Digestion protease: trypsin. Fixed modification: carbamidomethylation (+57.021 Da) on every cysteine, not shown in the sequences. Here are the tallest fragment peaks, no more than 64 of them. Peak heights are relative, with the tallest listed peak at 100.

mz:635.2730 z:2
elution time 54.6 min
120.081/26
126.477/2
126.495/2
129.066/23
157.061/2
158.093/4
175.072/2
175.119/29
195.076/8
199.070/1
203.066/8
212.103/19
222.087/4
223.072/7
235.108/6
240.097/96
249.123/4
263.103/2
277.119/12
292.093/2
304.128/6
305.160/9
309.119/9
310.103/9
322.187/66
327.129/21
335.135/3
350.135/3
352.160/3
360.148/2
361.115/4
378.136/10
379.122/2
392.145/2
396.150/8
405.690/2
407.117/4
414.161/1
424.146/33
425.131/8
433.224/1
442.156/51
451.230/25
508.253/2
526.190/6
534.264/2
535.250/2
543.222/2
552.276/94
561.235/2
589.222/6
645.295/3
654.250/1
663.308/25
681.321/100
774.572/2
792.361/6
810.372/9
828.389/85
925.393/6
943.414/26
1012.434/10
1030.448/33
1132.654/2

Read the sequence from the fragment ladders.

A neutral mass of 1268.531 Da follows from the precursor at m/z 635.2730 with charge 2+.

y series | from C-terminus | start H2O + H+ (19.018):
y1 175.119: +156.101 = R
y2 322.187: +147.068 = F
y3 451.230: +129.043 = E
y4 552.276: +101.046 = T
y5 681.321: +129.045 = E
y6 828.389: +147.068 = F
y7 943.414: +115.025 = D
y8 1030.448: +87.034 = S
Last y ion to MH+: 239.09 = residues left unassigned

b series, reading in from the N-terminus, initial value a proton (1.007):
b(n) 240.097: +239.090 = residues left unassigned
b(n) 327.129: +87.032 = S
b(n) 442.156: +115.027 = D
b(n) 589.222: +147.066 = F

The steps fix (239.090 Da)SDFETEFR, where a mass stands for residues that they leave open.

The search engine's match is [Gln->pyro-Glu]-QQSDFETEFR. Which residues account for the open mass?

239.090 = [Gln->pyro-Glu]-QQ (calculated 239.091)
Total: 1268.531 Da calculated, 1268.531 Da from the precursor.

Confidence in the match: 99%
Peak assignments: 175.119 -> y1, 322.187 -> y2, 451.230 -> y3, 552.276 -> y4, 681.321 -> y5, 828.389 -> y6, 943.414 -> y7, 1030.448 -> y8, 240.097 -> b2, 327.129 -> b3, 442.156 -> b4, 589.222 -> b5, 158.093 -> y1-NH3, 305.160 -> y2-NH3, 534.264 -> y4-H2O, 535.250 -> y4-NH3, 663.308 -> y5-H2O, 810.372 -> y6-H2O, 405.690 -> y6-H2O^2+, 1012.434 -> y8-H2O, 222.087 -> b2-H2O, 223.072 -> b2-NH3, 309.119 -> b3-H2O, 310.103 -> b3-NH3, 424.146 -> b4-H2O, 425.131 -> b4-NH3, 212.103 -> a2, 414.161 -> a4, 175.072 -> internal SD-CO, 203.066 -> internal SD, 235.108 -> internal DF-CO, 249.123 -> internal FE-CO, 263.103 -> internal DF, 277.119 -> internal FE, 350.135 -> internal SDF, 392.145 -> internal DFE, 120.081 -> imm F